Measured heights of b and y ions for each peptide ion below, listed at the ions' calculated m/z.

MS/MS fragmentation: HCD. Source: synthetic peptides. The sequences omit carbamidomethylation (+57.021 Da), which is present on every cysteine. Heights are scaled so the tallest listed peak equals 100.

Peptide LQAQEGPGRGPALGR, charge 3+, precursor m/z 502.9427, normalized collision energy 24
175.119 2 y1
242.150 24 b2
313.187 5 b3
440.759 3 y9++
469.270 11 y10++
533.791 9 y11++
570.288 2 b5
597.821 16 y12++
627.310 2 b6
633.339 100 y13++
697.368 10 y14++

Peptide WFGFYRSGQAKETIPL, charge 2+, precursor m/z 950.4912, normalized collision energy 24
132.102 2 y1
229.155 51 y2
334.155 7 b2
342.239 4 y3
391.176 5 b3
729.352 9 b12++
779.875 24 b13++
783.917 2 y14++
836.418 100 b14++
857.409 4 b6
884.944 5 b15++
1129.521 6 b9
1200.558 8 b10
1328.653 3 b11
1457.696 3 b12
1671.828 9 b14

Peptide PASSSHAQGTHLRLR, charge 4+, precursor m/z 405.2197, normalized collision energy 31
169.097 34 b2
175.119 35 y1
396.895 27 y10+++
425.906 14 y11+++
426.762 21 y7++
454.916 14 y12+++
483.927 72 y13+++
490.791 53 y8++
507.606 82 y14+++
526.310 100 y9++
594.839 37 y10++
638.355 40 y11++
681.871 25 y12++
725.387 13 y13++

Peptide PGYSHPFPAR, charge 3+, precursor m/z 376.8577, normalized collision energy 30
155.081 8 b2
172.108 2 y3++
175.119 20 y1
246.156 2 y2
271.622 5 b5++
294.169 24 y5++
318.145 4 b3
320.148 2 b6++
343.209 75 y3
362.698 12 y6++
405.177 5 b4
406.214 3 y7++
490.277 27 y4
516.257 14 y9++
542.236 12 b5
587.330 100 y5
811.421 3 y7

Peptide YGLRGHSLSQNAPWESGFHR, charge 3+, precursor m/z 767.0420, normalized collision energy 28
175.119 6 y1
312.178 3 y2
342.682 1 b6++
386.198 6 b7++
442.741 6 b8++
459.714 1 y7++
486.257 7 b9++
490.277 1 b4
508.241 43 y8++
516.268 6 y4
543.759 7 y9++
550.286 14 b10++
600.781 3 y10++
603.300 15 y5
607.307 56 b11++
642.826 100 b12++
664.810 1 y11++
684.358 9 b6
691.352 8 b13++
708.326 5 y12++
732.342 14 y6
771.390 5 b7
784.392 3 b14++
848.913 5 b15++
884.474 11 b8
918.422 13 y7
971.506 5 b9
1015.474 99 y8
1063.004 3 b19++
1068.528 1 y19++
1086.512 10 y9
1099.564 3 b10
1200.554 9 y10
1213.607 4 b11
1284.644 14 b12
1415.645 1 y12

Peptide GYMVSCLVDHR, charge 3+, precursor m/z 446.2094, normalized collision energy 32
175.119 28 y1
221.092 22 b2
312.178 100 y2
320.182 2 y5++
352.133 4 b3
400.198 16 y6++
427.205 22 y3
443.714 38 y7++
493.248 18 y8++
526.273 29 y4
558.768 9 y9++
639.357 30 y5
799.388 17 y6
886.420 56 y7
985.488 6 y8